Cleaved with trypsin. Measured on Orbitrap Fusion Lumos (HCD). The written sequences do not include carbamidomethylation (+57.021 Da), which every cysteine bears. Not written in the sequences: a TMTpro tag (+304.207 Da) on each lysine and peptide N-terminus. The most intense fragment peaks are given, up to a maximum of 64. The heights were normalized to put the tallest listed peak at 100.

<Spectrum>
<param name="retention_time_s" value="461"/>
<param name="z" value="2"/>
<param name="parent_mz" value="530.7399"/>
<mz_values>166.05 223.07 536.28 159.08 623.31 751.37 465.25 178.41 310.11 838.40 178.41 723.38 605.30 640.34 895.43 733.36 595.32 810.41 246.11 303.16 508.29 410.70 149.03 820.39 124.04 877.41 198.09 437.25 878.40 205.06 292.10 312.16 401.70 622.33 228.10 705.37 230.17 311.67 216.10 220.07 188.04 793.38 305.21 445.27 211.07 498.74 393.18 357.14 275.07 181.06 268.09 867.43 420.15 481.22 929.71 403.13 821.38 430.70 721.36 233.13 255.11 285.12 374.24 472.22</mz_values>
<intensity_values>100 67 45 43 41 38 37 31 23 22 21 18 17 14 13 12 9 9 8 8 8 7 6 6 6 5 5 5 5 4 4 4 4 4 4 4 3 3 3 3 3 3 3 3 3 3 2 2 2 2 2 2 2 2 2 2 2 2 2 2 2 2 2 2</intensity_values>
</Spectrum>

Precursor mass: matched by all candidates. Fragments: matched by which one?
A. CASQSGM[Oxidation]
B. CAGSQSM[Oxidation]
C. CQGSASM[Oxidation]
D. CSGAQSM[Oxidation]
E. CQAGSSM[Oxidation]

(A)

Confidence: 99%
Identified fragments:
y_1 166.05
y_2 223.07
y_3 310.11
b_1 465.25
b_2 536.28
b_3 623.31
b_4 751.37
b_5 838.40
b_6 895.43
y_2-CH4SO 159.08
y_2-H2O 205.06
y_3-CH4SO 246.11
y_3-H2O 292.10
y_4-H2O 420.15
b_3-H2O 605.30
b_4-H2O 733.36
b_5-H2O 820.39
b_5-NH3 821.38
b_6-H2O 877.41
b_6-NH3 878.40
a_1 437.25
a_2 508.29
a_3 595.32
a_4 723.38
a_5 810.41
a_6 867.43
p-CH4SO++ 498.74
int SQ-H2O 198.09
int SQ 216.10
whole tag 305.21